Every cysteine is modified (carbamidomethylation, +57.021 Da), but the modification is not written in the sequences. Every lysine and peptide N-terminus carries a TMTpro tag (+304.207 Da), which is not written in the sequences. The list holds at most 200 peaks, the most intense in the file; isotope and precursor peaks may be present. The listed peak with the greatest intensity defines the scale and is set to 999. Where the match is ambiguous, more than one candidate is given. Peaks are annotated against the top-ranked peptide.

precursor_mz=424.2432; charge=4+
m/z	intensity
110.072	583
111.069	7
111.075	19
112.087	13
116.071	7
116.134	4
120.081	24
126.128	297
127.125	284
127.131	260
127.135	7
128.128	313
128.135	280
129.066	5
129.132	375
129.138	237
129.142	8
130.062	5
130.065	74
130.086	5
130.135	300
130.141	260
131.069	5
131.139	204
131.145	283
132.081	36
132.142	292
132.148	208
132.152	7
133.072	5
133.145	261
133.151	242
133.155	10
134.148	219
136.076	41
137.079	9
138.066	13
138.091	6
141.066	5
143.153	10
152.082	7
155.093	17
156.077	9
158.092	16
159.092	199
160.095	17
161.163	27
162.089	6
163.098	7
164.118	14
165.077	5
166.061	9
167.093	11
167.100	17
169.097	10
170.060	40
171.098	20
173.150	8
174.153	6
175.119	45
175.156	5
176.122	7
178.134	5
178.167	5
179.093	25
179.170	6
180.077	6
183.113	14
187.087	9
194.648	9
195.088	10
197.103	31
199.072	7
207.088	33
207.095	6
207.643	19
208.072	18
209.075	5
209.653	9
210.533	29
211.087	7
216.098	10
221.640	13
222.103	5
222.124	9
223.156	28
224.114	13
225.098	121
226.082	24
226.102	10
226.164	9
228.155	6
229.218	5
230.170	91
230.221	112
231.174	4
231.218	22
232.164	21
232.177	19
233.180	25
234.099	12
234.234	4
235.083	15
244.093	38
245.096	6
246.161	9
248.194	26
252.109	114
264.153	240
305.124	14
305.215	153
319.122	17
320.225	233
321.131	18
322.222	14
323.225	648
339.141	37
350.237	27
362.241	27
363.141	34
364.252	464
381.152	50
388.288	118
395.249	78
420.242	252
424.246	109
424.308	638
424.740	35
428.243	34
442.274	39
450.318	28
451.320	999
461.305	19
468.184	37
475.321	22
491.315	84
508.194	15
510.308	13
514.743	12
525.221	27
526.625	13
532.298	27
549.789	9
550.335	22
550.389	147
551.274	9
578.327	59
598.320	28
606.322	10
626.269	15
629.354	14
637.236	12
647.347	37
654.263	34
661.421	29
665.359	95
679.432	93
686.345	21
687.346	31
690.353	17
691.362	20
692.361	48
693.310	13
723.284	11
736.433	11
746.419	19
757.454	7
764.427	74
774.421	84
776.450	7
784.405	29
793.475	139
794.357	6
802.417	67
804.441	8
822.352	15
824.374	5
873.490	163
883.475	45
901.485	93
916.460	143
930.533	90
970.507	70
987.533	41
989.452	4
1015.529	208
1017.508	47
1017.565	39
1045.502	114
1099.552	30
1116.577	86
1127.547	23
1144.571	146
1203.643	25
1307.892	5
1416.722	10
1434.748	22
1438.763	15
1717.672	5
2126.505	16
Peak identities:
ion	m/z
y1 +K	451.320
y1^2	226.164
y2 +V	550.389
y3 +E	679.432
y4 +N	793.475
y5 +H	930.533
y6 +S	1017.565
y7 +W	1203.643
b2 +VS	491.315
b4 +WS	764.427
b5 +H	901.485
b6 +N	1015.529
b7 +E	1144.571
y3-18	661.421
y4-17	776.450
b4-18	746.419
b5-18	883.475
b7-17	1127.547
a4	736.433
a5	873.490
a6	987.533
a7	1116.577
precursor^4	424.246
int. SHN-18	321.131
int. SHN	339.141
int. HNE-18	363.141
int. HNE	381.152
int. SHNE	468.184
int. WSHN	525.221
imm. H	110.072
imm. W	159.092
whole tag	305.215
reporter ion	126.128
reporter ion	127.125
reporter ion	127.131
reporter ion	127.135
reporter ion	128.128
reporter ion	128.135
reporter ion	129.132
reporter ion	129.138
reporter ion	129.142
reporter ion	130.135
reporter ion	130.141
reporter ion	131.139
reporter ion	131.145
reporter ion	132.142
reporter ion	132.148
reporter ion	132.152
reporter ion	133.145
reporter ion	133.151
reporter ion	133.155
reporter ion	134.148
imm. H 13C	111.075
imm. W 13C	160.095
First choice: VSWSHNEVK, confident
Modifications: only the fixed ones
Formula: C64[13C]14H122N16[15N]4O21
Monoisotopic mass: 1692.9444 Da
Error: -0.4 ppm
Protein match: Myomesin-1 (LOC103059929, A0A9F2WCQ1)
Species: Python bivittatus
Residues whose order the peaks leave open: V1-S2

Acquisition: The sample originates from Python bivittatus. The sample: material: heart ventricle tissue; mixed: pooled feeding timepoints (TMT multiplex). The protein sample was treated with trypsin for digestion. Instrument = Q Exactive HF-X. Peaks come from MaxQuant's processed lists, in which most multiply charged fragments are given as 1+.